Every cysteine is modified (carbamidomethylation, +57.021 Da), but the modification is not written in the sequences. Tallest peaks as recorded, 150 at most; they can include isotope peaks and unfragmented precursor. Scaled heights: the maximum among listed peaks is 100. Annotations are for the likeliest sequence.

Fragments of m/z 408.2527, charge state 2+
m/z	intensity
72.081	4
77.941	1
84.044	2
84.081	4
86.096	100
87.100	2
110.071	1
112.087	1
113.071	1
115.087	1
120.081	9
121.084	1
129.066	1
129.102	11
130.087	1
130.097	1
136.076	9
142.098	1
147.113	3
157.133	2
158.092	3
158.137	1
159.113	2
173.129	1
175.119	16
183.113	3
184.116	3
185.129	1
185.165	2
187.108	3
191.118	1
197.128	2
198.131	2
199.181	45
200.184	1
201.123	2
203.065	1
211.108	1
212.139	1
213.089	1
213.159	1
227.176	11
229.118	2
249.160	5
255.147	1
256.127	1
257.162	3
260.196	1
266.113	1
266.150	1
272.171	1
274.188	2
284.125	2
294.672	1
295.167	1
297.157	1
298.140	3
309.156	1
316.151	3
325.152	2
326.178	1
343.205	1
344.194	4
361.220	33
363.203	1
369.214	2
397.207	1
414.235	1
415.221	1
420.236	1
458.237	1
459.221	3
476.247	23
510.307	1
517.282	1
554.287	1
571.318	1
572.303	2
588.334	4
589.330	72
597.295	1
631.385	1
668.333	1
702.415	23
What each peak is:
  72.08 immonium V
  86.10 immonium L/I
  87.10 immonium L/I M+1
  112.09 immonium R-NH3
  158.09 y1-NH3
  159.11 int(SV-CO)
  175.12 y1
  187.11 int(SV)
  199.18 a2
  200.18 a2 M+1
  201.12 int(LD-CO)
  203.07 int(DS)
  227.18 b2
  229.12 int(LD)
  257.16 y2-NH3
  274.19 y2
  295.17 y5^2
  298.14 int(LDS-H2O)
  316.15 int(LDS)
  343.21 y3-H2O
  344.19 y3-NH3
  361.22 y3
  415.22 int(LDSV)
  458.24 y4-H2O
  459.22 y4-NH3
  476.25 y4
  571.32 y5-H2O
  572.30 y5-NH3
  589.33 y5
  702.42 y6
Ranked matches:
1) LLLDSVR (confidence 99%)
Calculated mass: 814.4913 Da
Intensity explained: 78%
Bond coverage: 6 of 6
Stretches of unproven order: none

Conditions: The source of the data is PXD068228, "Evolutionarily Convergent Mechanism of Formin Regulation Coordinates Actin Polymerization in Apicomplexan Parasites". This sample is of Toxoplasma gondii ME49 origin. Conditions of this sample: strain: ME49; extract: in-gel tryptic digest. Digestion of the proteins employed trypsin. The instrument used was Orbitrap Eclipse.